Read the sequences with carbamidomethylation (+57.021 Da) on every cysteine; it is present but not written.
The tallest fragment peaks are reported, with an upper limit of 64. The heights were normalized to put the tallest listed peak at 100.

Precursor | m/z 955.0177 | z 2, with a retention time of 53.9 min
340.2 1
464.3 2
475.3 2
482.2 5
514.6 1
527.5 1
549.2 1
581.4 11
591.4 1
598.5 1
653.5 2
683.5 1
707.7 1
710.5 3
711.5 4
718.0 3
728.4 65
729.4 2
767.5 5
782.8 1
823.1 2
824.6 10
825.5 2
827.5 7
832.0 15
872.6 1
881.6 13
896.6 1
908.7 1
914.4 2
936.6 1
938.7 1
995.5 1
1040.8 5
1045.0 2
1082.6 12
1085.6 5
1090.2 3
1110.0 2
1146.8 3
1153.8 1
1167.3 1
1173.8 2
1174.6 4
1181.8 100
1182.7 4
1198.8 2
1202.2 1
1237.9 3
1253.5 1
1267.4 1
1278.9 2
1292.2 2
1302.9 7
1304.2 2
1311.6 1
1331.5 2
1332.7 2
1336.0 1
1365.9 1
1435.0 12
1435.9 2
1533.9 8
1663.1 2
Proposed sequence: AGIERALLEEVPGVVEVE
Confidence: very high, 99%
Chemical formula: C84H141N21O29; Calculated mass: 1908.0204 Da; Intensity explained: 77%; Bond coverage: 9 of 17; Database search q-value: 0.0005; Measured neutral mass: 1908.021 Da; Residues the ladder does not order: A1-L7, G13-V14
Annotation: y4 = 475.3, y7 = 728.4, y8 = 827.5, y10 = 1085.6, b7 = 711.5, b8 = 824.6, b10 = 1082.6, b11 = 1181.8, b12 = 1278.9, b14 = 1435.0, b14++ = 718.0, b15 = 1533.9, b15++ = 767.5, b16++ = 832.0, b17++ = 881.6, y7-H2O = 710.5, b6-NH3 = 581.4, y7 isotope = 729.4, b11 isotope = 1182.7, b14 isotope = 1435.9

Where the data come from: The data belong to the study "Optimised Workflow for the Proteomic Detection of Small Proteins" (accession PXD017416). Species of origin: Bacillus subtilis subsp. subtilis str. 168. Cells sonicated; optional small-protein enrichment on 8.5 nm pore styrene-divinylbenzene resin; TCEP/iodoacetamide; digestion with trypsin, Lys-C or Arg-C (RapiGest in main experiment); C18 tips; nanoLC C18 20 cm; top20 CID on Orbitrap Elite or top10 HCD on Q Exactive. The sample: strain: 168 trp+; material: cells (intracellular proteins); extract: Lys-C digest; method: LTQ Orbitrap Elite, CID. The protease used was trypsin. Ion dissociation was performed by CID. Expect fragment mass errors of up to 0.5 m/z.